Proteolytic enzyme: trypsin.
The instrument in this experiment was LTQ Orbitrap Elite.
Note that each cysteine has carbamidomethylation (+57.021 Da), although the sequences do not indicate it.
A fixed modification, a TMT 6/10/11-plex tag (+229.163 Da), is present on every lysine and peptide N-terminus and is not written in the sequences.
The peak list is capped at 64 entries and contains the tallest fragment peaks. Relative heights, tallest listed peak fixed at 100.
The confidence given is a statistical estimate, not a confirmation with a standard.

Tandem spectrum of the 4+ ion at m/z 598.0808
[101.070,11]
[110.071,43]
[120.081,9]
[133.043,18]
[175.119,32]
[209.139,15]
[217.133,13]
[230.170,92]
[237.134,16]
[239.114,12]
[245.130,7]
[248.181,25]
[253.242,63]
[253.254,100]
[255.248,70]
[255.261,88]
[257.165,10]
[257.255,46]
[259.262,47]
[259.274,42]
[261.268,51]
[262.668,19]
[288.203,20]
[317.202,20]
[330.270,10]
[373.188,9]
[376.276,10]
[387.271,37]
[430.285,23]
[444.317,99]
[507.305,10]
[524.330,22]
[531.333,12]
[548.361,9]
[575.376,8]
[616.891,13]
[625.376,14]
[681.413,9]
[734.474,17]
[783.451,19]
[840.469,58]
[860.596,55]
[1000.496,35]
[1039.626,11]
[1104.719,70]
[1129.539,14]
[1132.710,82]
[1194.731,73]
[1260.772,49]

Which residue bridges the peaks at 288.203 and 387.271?
Between the peaks lies a gap of 99.068, matching valine (V), for which the residue mass is 99.068.

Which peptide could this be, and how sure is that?
SITKPFQECGGTTHVLR (firm)

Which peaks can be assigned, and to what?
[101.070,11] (imm. Q)
[110.071,43] (imm. H)
[120.081,9] (imm. F)
[133.043,18] (imm. C(cam))
[175.119,32] (y1)
[209.139,15] (?)
[217.133,13] (?)
[230.170,92] (whole tag)
[237.134,16] (?)
[239.114,12] (?)
[245.130,7] (?)
[248.181,25] (?)
[253.242,63] (?)
[253.254,100] (?)
[255.248,70] (?)
[255.261,88] (?)
[257.165,10] (?)
[257.255,46] (?)
[259.262,47] (?)
[259.274,42] (?)
[261.268,51] (?)
[262.668,19] (y4^2+)
[288.203,20] (y2)
[317.202,20] (b1)
[330.270,10] (?)
[373.188,9] (int PFQ)
[376.276,10] (?)
[387.271,37] (y3)
[430.285,23] (b2)
[444.317,99] (?)
[507.305,10] (y4-NH3)
[524.330,22] (y4)
[531.333,12] (b3)
[548.361,9] (?)
[575.376,8] (?)
[616.891,13] (?)
[625.376,14] (y5)
[681.413,9] (?)
[734.474,17] (?)
[783.451,19] (y7)
[840.469,58] (y8)
[860.596,55] (?)
[1000.496,35] (y9)
[1039.626,11] (?)
[1104.719,70] (a6)
[1129.539,14] (y10)
[1132.710,82] (b6)
[1194.731,73] (?)
[1260.772,49] (b7)

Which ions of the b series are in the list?
b1, b2, b3, b6 and b7.

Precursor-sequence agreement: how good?
Against the calculated m/z of 598.0820, the error is -2.0 ppm.